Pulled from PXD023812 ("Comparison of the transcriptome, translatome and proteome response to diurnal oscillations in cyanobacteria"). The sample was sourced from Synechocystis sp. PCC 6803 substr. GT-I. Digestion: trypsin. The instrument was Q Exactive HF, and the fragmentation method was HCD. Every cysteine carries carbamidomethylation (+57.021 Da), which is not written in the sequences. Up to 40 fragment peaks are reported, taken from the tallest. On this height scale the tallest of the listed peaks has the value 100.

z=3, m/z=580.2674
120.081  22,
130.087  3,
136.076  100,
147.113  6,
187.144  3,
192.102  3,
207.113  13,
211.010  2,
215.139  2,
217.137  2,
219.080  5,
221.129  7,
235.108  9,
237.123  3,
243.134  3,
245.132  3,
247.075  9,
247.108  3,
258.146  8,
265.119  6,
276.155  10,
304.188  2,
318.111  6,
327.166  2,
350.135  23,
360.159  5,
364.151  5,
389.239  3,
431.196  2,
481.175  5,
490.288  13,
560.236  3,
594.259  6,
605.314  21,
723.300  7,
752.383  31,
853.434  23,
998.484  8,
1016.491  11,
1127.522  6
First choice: YADMLEYTFDTIEK
Probability: 99%
Modifications: none | Molecular formula: C79H115N15O27S | Theoretical neutral mass: 1737.7808 Da | Bonds covered: 12 of 13 | Protein match: Slr1855 protein (slr1855, P73606) | Species: Synechocystis sp. | Observed mass: 1737.780 Da | Order taken from the database: Y1-A2
Explained peaks: 120.081 is imm(F), 130.087 is y1-NH3, 136.076 is imm(Y), 147.113 is y1, 187.144 is internal-TI-CO, 207.113 is a2, 215.139 is internal-TI, 217.137 is internal-ML-CO, 219.080 is internal-DM-CO, 235.108 is b2, 237.123 is internal-YT-CO, 243.134 is internal-LE, 245.132 is internal-ML, 247.075 is internal-DM, 247.108 is internal-YT-H2O, 258.146 is y2-H2O, 265.119 is internal-YT, 276.155 is y2, 318.111 is internal-ADM, 350.135 is b3, 360.159 is internal-DML, 364.151 is internal-TFD, 389.239 is y3, 431.196 is internal-ADML, 481.175 is b4, 490.288 is y4, 594.259 is b5, 605.314 is y5, 723.300 is b6, 752.383 is y6, 853.434 is y7, 998.484 is y8-H2O, 1016.491 is y8, 1127.522 is y9-H2O